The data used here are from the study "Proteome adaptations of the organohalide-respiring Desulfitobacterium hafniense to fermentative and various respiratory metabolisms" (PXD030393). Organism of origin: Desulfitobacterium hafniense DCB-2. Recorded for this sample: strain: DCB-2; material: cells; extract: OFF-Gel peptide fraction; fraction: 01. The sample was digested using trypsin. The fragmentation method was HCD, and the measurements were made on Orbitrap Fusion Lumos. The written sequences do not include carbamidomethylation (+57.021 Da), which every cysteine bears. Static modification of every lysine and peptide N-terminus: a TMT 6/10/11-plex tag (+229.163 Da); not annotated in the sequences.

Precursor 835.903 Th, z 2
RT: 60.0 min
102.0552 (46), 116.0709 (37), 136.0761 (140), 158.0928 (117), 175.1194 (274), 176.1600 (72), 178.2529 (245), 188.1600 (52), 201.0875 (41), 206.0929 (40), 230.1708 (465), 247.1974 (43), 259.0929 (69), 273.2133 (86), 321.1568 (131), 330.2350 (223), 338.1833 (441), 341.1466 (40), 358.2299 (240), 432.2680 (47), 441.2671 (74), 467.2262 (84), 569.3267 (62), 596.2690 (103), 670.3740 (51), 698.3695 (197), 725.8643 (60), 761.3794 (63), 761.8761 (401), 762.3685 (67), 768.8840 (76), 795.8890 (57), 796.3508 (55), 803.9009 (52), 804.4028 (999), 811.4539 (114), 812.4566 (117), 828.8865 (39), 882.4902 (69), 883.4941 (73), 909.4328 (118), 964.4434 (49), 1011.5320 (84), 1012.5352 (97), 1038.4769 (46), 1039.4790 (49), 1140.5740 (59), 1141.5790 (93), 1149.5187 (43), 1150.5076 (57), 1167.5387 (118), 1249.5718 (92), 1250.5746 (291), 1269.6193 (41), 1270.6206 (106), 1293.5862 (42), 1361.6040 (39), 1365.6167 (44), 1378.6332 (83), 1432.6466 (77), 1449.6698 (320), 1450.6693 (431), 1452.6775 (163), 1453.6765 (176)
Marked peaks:
y1+ +R	175.1194
y2+ +Y	338.1833
y3+ +E	467.2262
y4+ +E	596.2690
y6+ +AE	796.3508
y7+ +L	909.4328
y8+ +E	1038.4769
b1+ +Q	358.2299
b4+ +M(ox)QE	762.3685
y1-NH3+	158.0928
y2-NH3+	321.1568
y9-NH3+	1149.5187
y10-CH4SO+	1249.5718
b2-CH4SO+	441.2671
b3-CH4SO+	569.3267
b4-CH4SO+	698.3695
b5-CH4SO+	811.4539
b6-CH4SO+	882.4902
b7-CH4SO+	1011.5320
b8-CH4SO+	1140.5740
b9-CH4SO+	1269.6193
a1+	330.2350
p-CH4SO++	803.9009
imm E	102.0552
imm Y	136.0761
cleaved tag	230.1708
b5-CH4SO+ M+1	812.4566
b6-CH4SO+ M+1	883.4941
b7-CH4SO+ M+1	1012.5352
y8+ M+1	1039.4790
Suggested sequence: QM(ox)QELAEEEYR, probability 99%
Modifications: oxidation on M2 | Chemical formula: C67[13C]4H112N17[15N]O26S | Intensity explained: 45% | From protein: DNA alkylation repair protein (Dhaf_2175, B8FSJ8) | Position in protein: 8-18 | Taxon: Desulfitobacterium hafniense | Measured neutral mass: 1669.791 Da | Order taken from the database: M2-Q3, A6-E7